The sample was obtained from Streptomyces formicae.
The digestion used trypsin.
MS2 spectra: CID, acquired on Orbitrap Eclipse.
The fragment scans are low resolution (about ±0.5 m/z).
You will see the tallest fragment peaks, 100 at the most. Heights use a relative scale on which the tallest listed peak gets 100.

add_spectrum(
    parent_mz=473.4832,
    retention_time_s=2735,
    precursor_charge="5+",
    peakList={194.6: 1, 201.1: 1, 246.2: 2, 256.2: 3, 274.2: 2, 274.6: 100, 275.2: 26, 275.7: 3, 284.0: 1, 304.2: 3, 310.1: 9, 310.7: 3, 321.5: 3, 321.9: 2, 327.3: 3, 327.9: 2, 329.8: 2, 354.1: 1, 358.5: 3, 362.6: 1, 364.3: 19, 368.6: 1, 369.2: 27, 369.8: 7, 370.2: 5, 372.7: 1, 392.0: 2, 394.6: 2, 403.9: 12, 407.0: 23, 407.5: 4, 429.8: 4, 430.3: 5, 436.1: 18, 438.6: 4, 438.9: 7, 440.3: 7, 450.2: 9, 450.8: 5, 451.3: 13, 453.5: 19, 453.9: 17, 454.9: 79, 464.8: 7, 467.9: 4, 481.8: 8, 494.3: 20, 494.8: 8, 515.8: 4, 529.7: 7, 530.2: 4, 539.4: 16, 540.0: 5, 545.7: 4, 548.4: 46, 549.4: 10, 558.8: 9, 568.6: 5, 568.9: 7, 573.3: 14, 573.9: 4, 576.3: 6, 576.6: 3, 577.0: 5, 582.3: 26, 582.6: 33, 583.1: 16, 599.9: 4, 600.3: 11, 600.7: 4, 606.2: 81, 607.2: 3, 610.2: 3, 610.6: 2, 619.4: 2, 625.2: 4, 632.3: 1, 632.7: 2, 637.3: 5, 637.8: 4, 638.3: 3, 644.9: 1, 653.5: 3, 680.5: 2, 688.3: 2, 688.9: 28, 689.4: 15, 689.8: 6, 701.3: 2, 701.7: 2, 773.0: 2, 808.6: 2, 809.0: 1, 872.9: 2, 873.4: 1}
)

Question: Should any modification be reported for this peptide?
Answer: Yes, report a TMTpro tag on the N-terminus, a TMTpro tag on K1 and a TMTpro tag on K14.

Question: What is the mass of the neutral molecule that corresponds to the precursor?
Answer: Using (m/z − 1.00728) × 5, the mass is 2362.380 Da.

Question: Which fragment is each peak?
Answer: 451.3 (y1) | 548.4 (y2) | 274.6 (y2^2) | 619.4 (y3) | 310.1 (y3^2) | 494.3 (y7^2) | 573.3 (y9^2) | 701.3 (y11^2) | 369.2 (b1^2) | 688.9 (b7^2) | 549.4 (y2 M+1)

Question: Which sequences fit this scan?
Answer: [TMTpro]-K[TMTpro]PQQQSAPAAEAPK[TMTpro] (confident)

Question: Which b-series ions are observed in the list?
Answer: b1 and b7.

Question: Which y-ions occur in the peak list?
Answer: y1, y2, y3, y7, y9 and y11.

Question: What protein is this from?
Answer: Small ribosomal subunit protein uS3 (rpsC, A0A291QDP0), residues 249 to 262.